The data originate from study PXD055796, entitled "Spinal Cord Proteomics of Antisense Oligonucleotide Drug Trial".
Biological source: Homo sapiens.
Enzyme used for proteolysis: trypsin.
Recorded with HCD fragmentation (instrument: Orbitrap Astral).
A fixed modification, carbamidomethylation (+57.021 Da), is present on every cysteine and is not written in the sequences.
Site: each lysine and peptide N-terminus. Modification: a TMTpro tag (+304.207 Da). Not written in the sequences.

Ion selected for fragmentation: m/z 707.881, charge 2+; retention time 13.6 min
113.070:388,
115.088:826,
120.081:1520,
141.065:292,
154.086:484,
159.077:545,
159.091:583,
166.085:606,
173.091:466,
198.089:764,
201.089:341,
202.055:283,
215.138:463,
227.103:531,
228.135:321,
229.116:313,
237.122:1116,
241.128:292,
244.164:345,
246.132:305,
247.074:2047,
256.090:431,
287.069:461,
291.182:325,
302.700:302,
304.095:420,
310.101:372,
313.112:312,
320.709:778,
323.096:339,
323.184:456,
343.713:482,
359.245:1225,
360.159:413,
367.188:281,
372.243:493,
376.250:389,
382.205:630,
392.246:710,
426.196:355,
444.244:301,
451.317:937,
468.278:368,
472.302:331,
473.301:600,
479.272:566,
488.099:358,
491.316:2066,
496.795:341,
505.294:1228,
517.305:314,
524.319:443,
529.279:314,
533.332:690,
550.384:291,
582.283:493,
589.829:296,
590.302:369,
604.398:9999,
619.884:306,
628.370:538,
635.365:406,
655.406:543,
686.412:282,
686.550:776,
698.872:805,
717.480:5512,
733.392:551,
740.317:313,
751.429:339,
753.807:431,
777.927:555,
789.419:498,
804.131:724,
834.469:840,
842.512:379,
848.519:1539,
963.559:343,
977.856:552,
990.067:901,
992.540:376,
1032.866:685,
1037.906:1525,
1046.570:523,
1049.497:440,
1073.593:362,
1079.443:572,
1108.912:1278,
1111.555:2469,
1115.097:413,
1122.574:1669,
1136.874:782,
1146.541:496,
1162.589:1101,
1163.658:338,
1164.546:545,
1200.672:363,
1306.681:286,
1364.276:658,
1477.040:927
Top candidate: SVLIMDGASAF
Match probability: 99%
PTMs: only the fixed ones | Elemental formula: C57[13C]7H104N12[15N]2O19S | Monoisotopic mass: 1413.7498 Da | Explained intensity: 34% | Backbone bonds with an ion: 7 of 10 | Observed mass: 1413.747 Da | Specificity: one end was not made by the enzyme
Interpreted peaks:
mz,ion
604.398,b3
717.480,b4
491.316,b2
848.519,b5
120.081,immonium F
237.122,y2
698.872,parent-H2O++
392.246,b1
166.085,y1
473.301,b2-H2O
304.095,int. MDG
360.159,int. IMD
1073.593,b8-H2O